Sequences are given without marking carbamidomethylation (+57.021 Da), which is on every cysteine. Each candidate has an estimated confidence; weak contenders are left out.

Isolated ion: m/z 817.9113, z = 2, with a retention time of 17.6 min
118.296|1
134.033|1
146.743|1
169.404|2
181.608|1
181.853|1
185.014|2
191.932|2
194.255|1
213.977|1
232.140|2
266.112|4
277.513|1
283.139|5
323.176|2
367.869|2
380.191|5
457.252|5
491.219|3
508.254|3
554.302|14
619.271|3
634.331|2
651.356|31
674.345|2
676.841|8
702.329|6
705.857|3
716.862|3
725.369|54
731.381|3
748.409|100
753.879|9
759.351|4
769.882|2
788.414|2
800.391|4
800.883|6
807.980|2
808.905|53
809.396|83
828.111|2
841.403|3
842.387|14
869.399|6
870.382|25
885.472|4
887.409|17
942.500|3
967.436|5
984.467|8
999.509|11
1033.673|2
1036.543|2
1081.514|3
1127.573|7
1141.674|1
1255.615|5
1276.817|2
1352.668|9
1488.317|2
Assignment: QGPPQQGGHPPPPQGR
Chance of being right: 0.99
Calculated mass: 1633.8073 Da
Precursor mass error: +0.4 ppm
Bond coverage: 13 of 15
Measured neutral mass: 1633.808 Da
Fragment annotation: 232.140: y2 | 266.112: b3-NH3 | 283.139: b3 | 380.191: b4 | 457.252: y4 | 491.219: b5-NH3 | 508.254: b5 | 554.302: y5 | 619.271: b6-NH3 | 634.331: y6-NH3 | 651.356: y6 | 676.841: y13++ | 716.862: y14-NH3++ | 725.369: y14++ | 731.381: y7-NH3 | 748.409: y7 | 753.879: y15++ | 808.905: prec-H2O++ | 809.396: prec-NH3++ | 869.399: b9-H2O | 870.382: b9-NH3 | 885.472: y8 | 887.409: b9 | 942.500: y9 | 967.436: b10-NH3 | 984.467: b10 | 999.509: y10 | 1081.514: b11 | 1127.573: y11 | 1255.615: y12 | 1352.668: y13

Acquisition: The sample is from Homo sapiens. Peptide fragmentation: HCD.